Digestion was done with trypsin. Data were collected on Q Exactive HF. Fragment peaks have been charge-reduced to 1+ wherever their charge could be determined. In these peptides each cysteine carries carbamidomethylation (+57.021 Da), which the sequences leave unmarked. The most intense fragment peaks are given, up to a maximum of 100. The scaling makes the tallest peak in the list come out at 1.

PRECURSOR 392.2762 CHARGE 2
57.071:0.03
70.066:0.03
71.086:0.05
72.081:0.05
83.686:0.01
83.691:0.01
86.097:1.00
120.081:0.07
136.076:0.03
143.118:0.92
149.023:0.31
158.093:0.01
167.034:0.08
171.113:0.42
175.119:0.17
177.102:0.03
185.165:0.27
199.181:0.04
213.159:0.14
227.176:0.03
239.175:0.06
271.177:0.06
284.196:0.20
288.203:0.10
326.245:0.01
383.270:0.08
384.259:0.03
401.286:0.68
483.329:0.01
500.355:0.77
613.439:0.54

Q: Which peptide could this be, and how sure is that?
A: GLLVILR, 99%

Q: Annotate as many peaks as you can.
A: 86.097 -> imm. L/I | 143.118 -> a2 | 500.355 -> y4 | 401.286 -> y3 | 613.439 -> y5 | 171.113 -> b2 | 185.165 -> int. LV-28 | 284.196 -> b3 | 175.119 -> y1 | 213.159 -> int. LV | 288.203 -> y2 | 271.177 -> y2-17 | 72.081 -> imm. V | 199.181 -> int. LL-28 | 384.259 -> y3-17 | 227.176 -> int. LL | 326.245 -> int. LLV | 158.093 -> y1-17 | 483.329 -> y4-17

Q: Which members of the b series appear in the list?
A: b2 and b3.

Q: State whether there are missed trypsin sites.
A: No site was missed.

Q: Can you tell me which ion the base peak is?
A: For m/z 86.097, the assignment is imm. L/I: the immonium ion of leucine or isoleucine.

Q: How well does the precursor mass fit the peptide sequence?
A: The calculated m/z comes out at 392.2762, for an error of 0.0 ppm.